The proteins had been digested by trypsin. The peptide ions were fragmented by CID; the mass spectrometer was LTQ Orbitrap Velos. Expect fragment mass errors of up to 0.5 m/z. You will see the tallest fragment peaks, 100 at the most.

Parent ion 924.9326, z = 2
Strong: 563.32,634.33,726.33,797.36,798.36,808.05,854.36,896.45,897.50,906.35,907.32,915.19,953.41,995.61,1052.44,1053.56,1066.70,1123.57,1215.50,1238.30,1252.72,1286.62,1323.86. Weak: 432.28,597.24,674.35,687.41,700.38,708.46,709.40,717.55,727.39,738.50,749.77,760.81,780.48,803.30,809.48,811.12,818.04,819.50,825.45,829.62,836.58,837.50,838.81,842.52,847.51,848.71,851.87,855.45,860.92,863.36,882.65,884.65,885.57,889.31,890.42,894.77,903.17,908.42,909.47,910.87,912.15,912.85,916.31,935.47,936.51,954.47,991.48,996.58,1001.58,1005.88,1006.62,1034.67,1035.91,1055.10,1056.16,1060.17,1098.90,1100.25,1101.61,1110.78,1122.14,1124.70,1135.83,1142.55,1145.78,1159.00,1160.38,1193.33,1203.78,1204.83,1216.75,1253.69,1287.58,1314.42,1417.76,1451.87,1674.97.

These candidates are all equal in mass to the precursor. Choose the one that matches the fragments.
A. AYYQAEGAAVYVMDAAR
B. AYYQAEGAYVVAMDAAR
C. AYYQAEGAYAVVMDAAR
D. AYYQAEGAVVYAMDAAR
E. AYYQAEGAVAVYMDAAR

Option D: AYYQAEGAVVYAMDAAR. Count the b and y ions that match: 17 for A, 18 for B, 16 for C, 22 for D and 19 for E.

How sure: very strong, 99%
Ion assignments: y(4) (432.28); y(5) (563.32); b(5) (597.24); y(6) (634.33); b(6)-H2O (708.46); b(6) (726.33); b(6) isotope (727.39); y(7) (797.36); y(7) isotope (798.36); y(15)^2+ (808.05); b(8) (854.36); b(8) isotope (855.45); y(8) (896.45); y(8) isotope (897.50); b(9)-H2O (935.47); b(9) (953.41); b(9) isotope (954.47); y(9) (995.61); y(9) isotope (996.58); b(10) (1052.44); b(10) isotope (1053.56); y(10) (1066.70); y(11) (1123.57); y(11) isotope (1124.70); b(11) (1215.50); y(12) (1252.72); y(12) isotope (1253.69); b(12) (1286.62); b(12) isotope (1287.58); b(13) (1417.76)